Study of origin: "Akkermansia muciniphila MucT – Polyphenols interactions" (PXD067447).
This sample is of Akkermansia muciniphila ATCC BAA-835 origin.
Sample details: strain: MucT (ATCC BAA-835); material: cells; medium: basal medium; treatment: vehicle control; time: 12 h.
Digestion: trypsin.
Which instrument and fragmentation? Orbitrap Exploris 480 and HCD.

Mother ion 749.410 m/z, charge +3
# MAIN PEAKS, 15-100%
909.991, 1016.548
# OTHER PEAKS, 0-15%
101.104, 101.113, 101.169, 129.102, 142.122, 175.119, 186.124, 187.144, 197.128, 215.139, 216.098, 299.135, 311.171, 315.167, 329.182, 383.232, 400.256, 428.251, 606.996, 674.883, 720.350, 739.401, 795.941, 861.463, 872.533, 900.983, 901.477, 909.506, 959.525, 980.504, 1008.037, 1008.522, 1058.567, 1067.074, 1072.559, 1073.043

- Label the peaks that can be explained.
  175.119 is y1, 720.350 is y7, 980.504 is y9, 674.883 is y12^2+, 739.401 is y13^2+, 795.941 is y14^2+, 861.463 is y15^2+, 909.991 is y16^2+, 959.525 is y17^2+, 1016.548 is y18^2+, 1067.074 is y19^2+, 215.139 is b2, 329.182 is b3, 428.251 is b4, 900.983 is y16-H2O^2+, 901.477 is y16-NH3^2+, 1008.037 is y18-NH3^2+, 1058.567 is y19-NH3^2+, 197.128 is b2-H2O, 311.171 is b3-H2O, 187.144 is a2, 400.256 is a4, 216.098 is internal TN, 315.167 is internal TNV

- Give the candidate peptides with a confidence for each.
  LTNVPMLEVLRFICSNAGLR (confidence 99%)

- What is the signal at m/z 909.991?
  The signal at m/z 909.991 is annotated y16^2+: the last 16 residues (PMLEVLRFICSNAGLR), charge 2+.